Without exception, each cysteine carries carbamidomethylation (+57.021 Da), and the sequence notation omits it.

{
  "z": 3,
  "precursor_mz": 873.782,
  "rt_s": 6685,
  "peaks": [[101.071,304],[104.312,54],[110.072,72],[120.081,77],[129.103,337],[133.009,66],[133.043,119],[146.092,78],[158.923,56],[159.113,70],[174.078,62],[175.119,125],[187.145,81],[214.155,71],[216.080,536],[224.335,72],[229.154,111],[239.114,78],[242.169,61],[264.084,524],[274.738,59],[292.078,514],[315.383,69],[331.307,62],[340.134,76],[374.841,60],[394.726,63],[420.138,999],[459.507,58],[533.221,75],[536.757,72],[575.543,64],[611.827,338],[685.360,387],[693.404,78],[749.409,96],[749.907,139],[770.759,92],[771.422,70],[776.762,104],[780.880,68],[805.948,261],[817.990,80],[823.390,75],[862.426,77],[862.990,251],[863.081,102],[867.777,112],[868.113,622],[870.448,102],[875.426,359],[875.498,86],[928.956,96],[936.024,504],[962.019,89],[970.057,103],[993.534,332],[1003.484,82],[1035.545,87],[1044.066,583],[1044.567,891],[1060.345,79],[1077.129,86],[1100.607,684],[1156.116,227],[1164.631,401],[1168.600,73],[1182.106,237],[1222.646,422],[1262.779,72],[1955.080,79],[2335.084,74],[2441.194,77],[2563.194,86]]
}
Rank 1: CMQLTDFILKFPHSAHQKYVR - 99%
Modified residues: only the fixed ones | Molecular formula: C119H183N33O30S2 | Matched intensity: 65% | Cleavages seen: 11 of 20 | Taxon: Homo sapiens
Annotation: {"101.071": "Q immonium", "110.072": "H immonium", "120.081": "F immonium", "133.043": "a1", "175.119": "y1", "264.084": "a2", "292.078": "b2", "420.138": "b3", "533.221": "b4", "611.827": "y10++", "685.360": "y11++", "693.404": "y5", "749.409": "y12++", "749.907": "y12++ isotope", "776.762": "y19+++", "805.948": "y13++", "867.777": "p-H2O+++", "868.113": "p-NH3+++", "936.024": "y15++", "993.534": "y16++", "1035.545": "y17-NH3++", "1044.066": "y17++", "1044.567": "y17++ isotope", "1100.607": "y18++", "1156.116": "y19-NH3++", "1164.631": "y19++", "1222.646": "y10"}

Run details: In terms of species, the sample is from Homo sapiens. The sample: strain: K562; material: cytoplasmic fraction; extract: total protein; method: nanoLC-MS/MS Q Exactive Plus, data-dependent; fraction: unfractionated. The sample was digested using trypsin. The method of fragmentation was HCD.